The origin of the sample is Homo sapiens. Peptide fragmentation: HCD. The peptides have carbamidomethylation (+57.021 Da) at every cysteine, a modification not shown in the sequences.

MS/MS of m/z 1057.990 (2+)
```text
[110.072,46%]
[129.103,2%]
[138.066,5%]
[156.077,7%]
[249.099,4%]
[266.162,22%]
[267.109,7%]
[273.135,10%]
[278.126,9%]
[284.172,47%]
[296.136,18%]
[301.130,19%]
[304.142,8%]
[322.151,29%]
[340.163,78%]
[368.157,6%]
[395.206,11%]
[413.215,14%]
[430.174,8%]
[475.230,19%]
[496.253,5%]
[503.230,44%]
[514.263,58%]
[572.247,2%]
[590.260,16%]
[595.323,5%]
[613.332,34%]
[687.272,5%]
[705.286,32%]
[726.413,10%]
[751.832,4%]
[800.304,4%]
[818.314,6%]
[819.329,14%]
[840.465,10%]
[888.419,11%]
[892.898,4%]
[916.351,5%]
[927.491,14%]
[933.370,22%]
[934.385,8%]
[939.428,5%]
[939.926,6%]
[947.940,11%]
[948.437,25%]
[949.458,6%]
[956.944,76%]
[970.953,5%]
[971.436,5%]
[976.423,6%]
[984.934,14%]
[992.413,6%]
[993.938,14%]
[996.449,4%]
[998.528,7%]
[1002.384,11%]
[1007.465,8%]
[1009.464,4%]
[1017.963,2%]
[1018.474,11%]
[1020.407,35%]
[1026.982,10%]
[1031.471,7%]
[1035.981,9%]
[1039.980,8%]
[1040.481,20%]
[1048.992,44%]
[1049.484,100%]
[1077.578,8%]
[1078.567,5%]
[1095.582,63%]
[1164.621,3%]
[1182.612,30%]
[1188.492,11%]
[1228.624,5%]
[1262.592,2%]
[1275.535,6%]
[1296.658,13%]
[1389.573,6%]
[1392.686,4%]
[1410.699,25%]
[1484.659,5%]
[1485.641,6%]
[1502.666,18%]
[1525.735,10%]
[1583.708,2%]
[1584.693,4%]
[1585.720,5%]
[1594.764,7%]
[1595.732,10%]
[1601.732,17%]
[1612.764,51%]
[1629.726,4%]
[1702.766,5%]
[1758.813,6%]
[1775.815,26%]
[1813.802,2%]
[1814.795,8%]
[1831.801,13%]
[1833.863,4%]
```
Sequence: TTHYSDNNSPASNIVTEHK
Certainty: 0.99
Mods: none
Molecular formula: C88H135N27O34
Matched intensity: 86%
Bonds covered: 18 of 18
Protein: Gametocyte-specific factor 1 (GTSF1, Q8WW33)
Neutral mass: 2113.965 Da
Peaks accounted for: 284.172 -> y2, 413.215 -> y3, 514.263 -> y4, 613.332 -> y5, 726.413 -> y6, 840.465 -> y7, 927.491 -> y8, 998.528 -> y9, 1095.582 -> y10, 1182.612 -> y11, 1296.658 -> y12, 1410.699 -> y13, 1525.735 -> y14, 1612.764 -> y15, 1775.815 -> y16, 888.419 -> y16++, 956.944 -> y17++, 1007.465 -> y18++, 340.163 -> b3, 503.230 -> b4, 590.260 -> b5, 705.286 -> b6, 819.329 -> b7, 933.370 -> b8, 1020.407 -> b9, 1188.492 -> b11, 1275.535 -> b12, 1389.573 -> b13, 1502.666 -> b14, 751.832 -> b14++, 1601.732 -> b15, 1702.766 -> b16, 1831.801 -> b17, 984.934 -> b18++, 129.103 -> y1-H2O, 266.162 -> y2-H2O, 395.206 -> y3-H2O, 496.253 -> y4-H2O, 595.323 -> y5-H2O, 1077.578 -> y10-H2O, 1078.567 -> y10-NH3, 1392.686 -> y13-H2O, 1594.764 -> y15-H2O, 1595.732 -> y15-NH3, 1758.813 -> y16-NH3, 947.940 -> y17-H2O++, 948.437 -> y17-NH3++, 322.151 -> b3-H2O, 572.247 -> b5-H2O, 687.272 -> b6-H2O, 916.351 -> b8-NH3, 1002.384 -> b9-H2O, 1484.659 -> b14-H2O, 1485.641 -> b14-NH3, 1583.708 -> b15-H2O, 1584.693 -> b15-NH3, 1813.802 -> b17-H2O, 1814.795 -> b17-NH3, 976.423 -> b18-NH3++, 475.230 -> a4, 992.413 -> a9, 1048.992 -> precursor-H2O++, 1049.484 -> precursor-NH3++, 249.099 -> int EH-H2O, 267.109 -> int EH, 273.135 -> int HY-CO, 301.130 -> int HY, 368.157 -> int TEH, 110.072 -> immonium H